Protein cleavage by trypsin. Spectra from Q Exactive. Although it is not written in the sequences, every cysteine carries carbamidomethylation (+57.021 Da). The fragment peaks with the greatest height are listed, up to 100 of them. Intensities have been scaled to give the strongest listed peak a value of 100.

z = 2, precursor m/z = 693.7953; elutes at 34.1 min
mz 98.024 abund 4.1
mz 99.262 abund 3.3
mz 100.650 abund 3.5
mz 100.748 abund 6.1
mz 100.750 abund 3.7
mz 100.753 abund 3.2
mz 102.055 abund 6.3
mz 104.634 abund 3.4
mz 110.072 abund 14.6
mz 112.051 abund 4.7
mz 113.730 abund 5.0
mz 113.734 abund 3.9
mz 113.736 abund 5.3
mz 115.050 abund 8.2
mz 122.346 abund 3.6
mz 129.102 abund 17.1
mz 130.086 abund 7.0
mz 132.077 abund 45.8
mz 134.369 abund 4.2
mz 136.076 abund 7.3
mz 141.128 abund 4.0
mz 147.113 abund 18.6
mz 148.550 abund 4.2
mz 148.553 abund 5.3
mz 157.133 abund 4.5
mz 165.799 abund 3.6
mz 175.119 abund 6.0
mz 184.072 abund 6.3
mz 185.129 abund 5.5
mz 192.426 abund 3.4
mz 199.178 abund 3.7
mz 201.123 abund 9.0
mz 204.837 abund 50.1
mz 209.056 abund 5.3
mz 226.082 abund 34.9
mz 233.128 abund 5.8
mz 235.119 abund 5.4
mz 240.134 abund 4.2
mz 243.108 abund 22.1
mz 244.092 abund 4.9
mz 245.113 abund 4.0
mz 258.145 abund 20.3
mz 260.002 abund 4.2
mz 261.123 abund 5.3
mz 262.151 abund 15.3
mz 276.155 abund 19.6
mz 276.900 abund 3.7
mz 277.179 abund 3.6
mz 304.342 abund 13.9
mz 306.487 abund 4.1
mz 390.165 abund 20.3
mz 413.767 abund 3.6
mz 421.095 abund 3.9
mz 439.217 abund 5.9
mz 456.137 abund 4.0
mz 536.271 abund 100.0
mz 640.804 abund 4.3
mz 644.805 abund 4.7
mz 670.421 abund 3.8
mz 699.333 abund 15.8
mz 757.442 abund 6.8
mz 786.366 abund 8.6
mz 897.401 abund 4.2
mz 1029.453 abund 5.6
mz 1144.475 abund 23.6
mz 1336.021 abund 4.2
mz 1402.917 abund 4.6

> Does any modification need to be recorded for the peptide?
Negative.

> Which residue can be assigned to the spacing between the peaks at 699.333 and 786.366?
They sit 87.033 apart, and that matches serine (S) (residue mass 87.032).

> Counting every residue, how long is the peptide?
Residues: 11.

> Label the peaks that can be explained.
102.055 [imm(E)] | 129.102 [y1-H2O] | 130.086 [y1-NH3] | 136.076 [imm(Y)] | 147.113 [y1] | 226.082 [b2-NH3] | 233.128 [int(YP-CO)] | 243.108 [b2] | 244.092 [int(QD)] | 258.145 [y2-H2O] | 261.123 [int(YP)] | 276.155 [y2] | 390.165 [int(PYE)] | 439.217 [y3] | 456.137 [b4-NH3] | 536.271 [y4] | 699.333 [y5] | 786.366 [y6] | 897.401 [y7-NH3] | 1029.453 [y8] | 1144.475 [y9]

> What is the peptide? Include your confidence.
- NQDDQSYPYEK (99%)

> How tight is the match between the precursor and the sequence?
theoretical_mz=693.7940; error=+1.8 ppm.